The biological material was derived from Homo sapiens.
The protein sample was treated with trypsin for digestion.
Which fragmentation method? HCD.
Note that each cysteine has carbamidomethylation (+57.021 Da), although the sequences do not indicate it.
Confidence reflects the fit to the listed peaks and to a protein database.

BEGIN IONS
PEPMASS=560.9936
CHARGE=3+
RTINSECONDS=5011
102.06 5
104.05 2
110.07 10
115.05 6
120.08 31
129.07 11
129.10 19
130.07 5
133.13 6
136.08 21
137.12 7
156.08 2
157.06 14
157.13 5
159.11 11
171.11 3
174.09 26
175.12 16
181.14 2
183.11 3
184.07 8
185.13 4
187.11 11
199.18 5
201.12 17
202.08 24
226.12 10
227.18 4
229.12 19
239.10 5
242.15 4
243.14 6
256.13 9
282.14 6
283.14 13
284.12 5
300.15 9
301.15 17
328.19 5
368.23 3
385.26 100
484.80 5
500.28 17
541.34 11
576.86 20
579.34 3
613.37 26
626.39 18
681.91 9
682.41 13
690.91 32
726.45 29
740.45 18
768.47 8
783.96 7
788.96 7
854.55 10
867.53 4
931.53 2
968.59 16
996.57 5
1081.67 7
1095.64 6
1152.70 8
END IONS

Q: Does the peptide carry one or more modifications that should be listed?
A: No, none.

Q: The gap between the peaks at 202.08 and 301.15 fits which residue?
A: They sit 99.07 apart, and that matches valine (V) (residue mass 99.07).

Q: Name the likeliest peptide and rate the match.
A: NSVEVALNKLLDPIR
Match probability: 0.99

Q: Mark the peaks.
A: 102.06 -> immonium E; 157.13 -> int(AL-CO); 159.11 -> int(SV-CO); 171.11 -> int(VA); 174.09 -> a_2; 175.12 -> y_1; 184.07 -> b_2-H2O; 185.13 -> int(AL); 187.11 -> int(SV); 199.18 -> int(LL-CO); 201.12 -> int(VE-CO); 202.08 -> b_2; 227.18 -> int(LL); 229.12 -> int(VE); 243.14 -> int(NK); 282.14 -> int(EVA-H2O); 283.14 -> b_3-H2O; 284.12 -> b_3-NH3; 300.15 -> int(EVA); 301.15 -> b_3; 328.19 -> int(VEV); 368.23 -> y_3-NH3; 385.26 -> y_3; 484.80 -> y_8^2; 500.28 -> y_4; 541.34 -> y_9^2; 576.86 -> y_10^2; 613.37 -> y_5; 626.39 -> y_11^2; 681.91 -> y_12-H2O^2; 682.41 -> y_12-NH3^2; 690.91 -> y_12^2; 726.45 -> y_6; 740.45 -> y_13^2; 783.96 -> y_14^2; 854.55 -> y_7; 968.59 -> y_8; 1081.67 -> y_9; 1152.70 -> y_10